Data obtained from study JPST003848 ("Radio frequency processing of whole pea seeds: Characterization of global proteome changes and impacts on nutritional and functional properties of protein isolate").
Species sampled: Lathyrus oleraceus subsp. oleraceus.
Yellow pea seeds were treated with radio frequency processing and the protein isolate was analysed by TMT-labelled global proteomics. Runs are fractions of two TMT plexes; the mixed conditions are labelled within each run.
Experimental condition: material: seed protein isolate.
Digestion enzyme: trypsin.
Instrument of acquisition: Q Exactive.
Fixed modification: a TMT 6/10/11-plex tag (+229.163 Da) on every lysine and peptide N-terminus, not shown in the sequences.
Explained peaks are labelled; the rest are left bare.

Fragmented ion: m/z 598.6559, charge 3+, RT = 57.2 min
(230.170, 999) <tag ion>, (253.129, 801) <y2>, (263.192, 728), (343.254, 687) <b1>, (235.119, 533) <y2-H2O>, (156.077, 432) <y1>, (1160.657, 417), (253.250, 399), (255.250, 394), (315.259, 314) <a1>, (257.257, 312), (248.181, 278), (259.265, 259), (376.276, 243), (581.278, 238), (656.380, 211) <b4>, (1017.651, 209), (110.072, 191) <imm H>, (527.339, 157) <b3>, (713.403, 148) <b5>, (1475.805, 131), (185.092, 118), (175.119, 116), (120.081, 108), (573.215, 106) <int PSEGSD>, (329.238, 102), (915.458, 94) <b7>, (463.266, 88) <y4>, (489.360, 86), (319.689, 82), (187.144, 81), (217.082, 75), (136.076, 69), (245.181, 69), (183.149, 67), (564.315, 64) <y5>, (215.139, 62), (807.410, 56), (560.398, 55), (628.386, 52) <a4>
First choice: IPSEGSDTTITPLPH
Probability: 0.99
Modifications: only the fixed ones | Formula: C76[13C]4H129N18[15N]O27 | Matched intensity: 51% | Cleavages seen: 9 of 14 | Observed mass: 1792.946 Da | Specificity: one end was not made by the enzyme